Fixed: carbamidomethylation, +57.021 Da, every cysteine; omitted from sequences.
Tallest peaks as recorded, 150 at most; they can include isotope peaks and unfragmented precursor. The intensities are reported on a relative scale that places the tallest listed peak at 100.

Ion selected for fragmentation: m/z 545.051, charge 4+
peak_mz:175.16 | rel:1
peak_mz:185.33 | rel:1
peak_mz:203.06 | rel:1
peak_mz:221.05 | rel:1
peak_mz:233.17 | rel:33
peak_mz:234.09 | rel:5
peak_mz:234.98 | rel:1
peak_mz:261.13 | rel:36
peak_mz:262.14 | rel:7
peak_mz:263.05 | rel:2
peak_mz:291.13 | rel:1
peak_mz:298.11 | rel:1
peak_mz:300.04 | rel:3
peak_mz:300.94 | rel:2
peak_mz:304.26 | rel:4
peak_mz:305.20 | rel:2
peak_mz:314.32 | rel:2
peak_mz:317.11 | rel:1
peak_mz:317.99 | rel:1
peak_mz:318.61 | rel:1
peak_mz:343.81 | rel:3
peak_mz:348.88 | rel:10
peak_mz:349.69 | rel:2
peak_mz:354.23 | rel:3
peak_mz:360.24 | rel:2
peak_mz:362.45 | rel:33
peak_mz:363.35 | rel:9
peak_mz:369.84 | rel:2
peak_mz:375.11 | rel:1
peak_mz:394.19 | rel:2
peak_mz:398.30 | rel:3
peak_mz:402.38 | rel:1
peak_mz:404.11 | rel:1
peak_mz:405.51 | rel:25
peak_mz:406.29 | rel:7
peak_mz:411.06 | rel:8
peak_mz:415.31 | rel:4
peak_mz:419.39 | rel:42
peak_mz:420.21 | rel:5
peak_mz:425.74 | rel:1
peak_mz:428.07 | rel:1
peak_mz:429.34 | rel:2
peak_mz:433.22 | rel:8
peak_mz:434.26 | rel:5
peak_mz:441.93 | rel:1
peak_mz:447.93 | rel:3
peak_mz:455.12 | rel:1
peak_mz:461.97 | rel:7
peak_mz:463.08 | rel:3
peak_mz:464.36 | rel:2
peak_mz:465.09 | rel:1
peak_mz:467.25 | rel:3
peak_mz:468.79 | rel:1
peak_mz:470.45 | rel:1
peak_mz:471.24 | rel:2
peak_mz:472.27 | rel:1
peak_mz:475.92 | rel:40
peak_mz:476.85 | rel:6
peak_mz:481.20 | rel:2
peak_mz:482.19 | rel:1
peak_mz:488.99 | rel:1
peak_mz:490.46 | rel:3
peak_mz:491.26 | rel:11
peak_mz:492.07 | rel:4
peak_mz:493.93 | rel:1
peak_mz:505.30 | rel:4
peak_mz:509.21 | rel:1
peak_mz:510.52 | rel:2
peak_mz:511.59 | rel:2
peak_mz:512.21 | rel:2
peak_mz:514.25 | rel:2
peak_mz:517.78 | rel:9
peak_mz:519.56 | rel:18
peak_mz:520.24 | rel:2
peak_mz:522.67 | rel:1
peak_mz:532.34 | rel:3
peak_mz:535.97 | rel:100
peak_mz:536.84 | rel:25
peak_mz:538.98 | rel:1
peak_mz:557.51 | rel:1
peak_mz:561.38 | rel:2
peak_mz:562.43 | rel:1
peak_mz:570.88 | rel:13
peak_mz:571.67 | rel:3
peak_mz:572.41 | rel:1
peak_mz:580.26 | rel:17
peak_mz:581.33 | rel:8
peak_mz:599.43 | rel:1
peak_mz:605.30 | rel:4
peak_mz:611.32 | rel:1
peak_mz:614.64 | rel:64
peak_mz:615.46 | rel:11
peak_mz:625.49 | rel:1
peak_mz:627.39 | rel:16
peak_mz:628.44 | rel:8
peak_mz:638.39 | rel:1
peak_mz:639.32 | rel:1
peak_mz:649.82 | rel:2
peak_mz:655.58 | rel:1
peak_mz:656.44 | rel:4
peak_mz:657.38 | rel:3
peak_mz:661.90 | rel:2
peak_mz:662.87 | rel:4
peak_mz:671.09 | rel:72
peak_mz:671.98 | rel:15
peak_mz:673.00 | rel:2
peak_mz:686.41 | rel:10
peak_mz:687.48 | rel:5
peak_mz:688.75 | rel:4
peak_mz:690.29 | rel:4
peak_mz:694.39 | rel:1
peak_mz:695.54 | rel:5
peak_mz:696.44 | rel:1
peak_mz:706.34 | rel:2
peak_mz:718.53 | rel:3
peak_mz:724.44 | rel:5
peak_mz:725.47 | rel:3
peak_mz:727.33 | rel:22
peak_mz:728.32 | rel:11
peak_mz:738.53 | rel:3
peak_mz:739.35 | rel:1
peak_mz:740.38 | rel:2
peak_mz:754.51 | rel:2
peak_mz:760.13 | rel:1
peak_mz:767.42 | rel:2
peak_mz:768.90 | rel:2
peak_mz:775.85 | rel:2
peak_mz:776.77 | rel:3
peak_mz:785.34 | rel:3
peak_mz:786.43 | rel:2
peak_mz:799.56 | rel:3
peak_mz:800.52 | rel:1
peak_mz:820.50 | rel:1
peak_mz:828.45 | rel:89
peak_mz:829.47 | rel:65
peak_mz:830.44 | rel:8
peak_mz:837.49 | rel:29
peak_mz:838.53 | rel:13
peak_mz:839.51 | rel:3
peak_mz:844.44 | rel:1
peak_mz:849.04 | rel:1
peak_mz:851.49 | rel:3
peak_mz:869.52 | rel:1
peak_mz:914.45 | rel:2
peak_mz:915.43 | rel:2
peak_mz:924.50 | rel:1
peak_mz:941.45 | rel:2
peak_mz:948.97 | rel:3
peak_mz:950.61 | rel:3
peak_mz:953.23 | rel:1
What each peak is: 686.41 -> y6; 799.56 -> y7; 570.88 -> y10++; 614.64 -> y11++; 671.09 -> y12++; 727.33 -> y13++; 517.78 -> y14+++; 464.36 -> b4; 627.39 -> b5; 724.44 -> b6; 837.49 -> b7; 419.39 -> b7++; 950.61 -> b8; 475.92 -> b8++; 519.56 -> b9++; 628.44 -> b5 M+1; 687.48 -> y6 M+1; 725.47 -> b6 M+1; 800.52 -> y7 M+1; 838.53 -> b7 M+1
Hits:
* LVHNYPLLSGFHLPVDVEK, near certain
Mods: none; Calculated mass: 2176.1681 Da; Share of listed intensity explained: 33%; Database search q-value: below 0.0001

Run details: The biological source of the sample is Cutibacterium granulosum DSM 20700. Enzyme: trypsin. Fragmentation was carried out by CID, with Orbitrap Fusion Lumos as the instrument. MS2 resolution: low (0.5 m/z tolerance).